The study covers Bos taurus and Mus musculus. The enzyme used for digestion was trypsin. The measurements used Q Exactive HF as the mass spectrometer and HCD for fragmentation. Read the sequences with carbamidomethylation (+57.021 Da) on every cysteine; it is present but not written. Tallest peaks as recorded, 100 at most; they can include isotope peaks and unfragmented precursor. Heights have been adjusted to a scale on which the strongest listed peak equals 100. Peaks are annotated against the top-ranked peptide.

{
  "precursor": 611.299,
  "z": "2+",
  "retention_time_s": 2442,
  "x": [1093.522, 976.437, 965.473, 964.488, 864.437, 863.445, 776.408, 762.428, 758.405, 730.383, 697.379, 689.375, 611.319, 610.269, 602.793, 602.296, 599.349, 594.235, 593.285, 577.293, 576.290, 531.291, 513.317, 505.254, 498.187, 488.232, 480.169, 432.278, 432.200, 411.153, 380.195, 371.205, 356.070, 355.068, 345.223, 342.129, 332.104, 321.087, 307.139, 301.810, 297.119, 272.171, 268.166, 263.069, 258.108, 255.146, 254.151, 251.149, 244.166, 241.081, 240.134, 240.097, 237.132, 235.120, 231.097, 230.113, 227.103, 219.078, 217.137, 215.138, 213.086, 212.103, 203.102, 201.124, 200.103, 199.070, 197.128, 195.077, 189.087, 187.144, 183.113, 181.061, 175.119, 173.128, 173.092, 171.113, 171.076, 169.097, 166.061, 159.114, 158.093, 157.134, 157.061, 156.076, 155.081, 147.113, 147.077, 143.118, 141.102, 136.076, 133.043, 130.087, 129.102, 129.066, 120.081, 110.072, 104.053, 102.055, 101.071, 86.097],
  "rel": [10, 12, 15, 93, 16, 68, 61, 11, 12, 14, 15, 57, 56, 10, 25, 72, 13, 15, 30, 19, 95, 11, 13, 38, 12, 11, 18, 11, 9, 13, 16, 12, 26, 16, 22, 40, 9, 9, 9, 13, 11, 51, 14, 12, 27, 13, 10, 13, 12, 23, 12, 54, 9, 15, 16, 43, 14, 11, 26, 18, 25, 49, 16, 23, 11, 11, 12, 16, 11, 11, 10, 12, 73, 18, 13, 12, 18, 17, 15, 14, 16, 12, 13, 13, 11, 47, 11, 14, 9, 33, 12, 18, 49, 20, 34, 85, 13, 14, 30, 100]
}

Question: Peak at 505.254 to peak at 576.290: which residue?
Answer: Measured gap 71.036 versus residue mass 71.037: a match to alanine (A).

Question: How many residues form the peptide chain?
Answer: It has 11 residues.

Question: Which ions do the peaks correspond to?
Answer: imm(L/I) 86.097, y5 576.290, y9 964.488, y1 175.119, prec-H2O(2+) 602.296, y8 863.445, y7 776.408, y6 689.375, b2-H2O 240.097, a2 230.113, b3-NH3 342.129, y4 505.254, a1 101.071, b2 258.108, internal-ET-H2O 213.086, prec-H2O(2+) isotope 602.793, internal-SL 201.124, b2-NH3 241.081, y3 345.223, y5 isotope 577.293, internal-SL-CO 173.128, internal-TS-H2O 171.076, y7-NH3(2+) 380.195, internal-ET 231.097, y1-NH3 158.093, internal-ET-CO 203.102, imm(E) 102.055, internal-GL-CO 143.118, internal-GL 171.113, y7-H2O 758.405, imm(C(cam)) 133.043, y4-NH3 488.232, internal-TS 189.087, internal-SL-H2O 183.113, y10 1093.522

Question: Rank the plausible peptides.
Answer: QETSSLACGLR
Confidence in the match: firm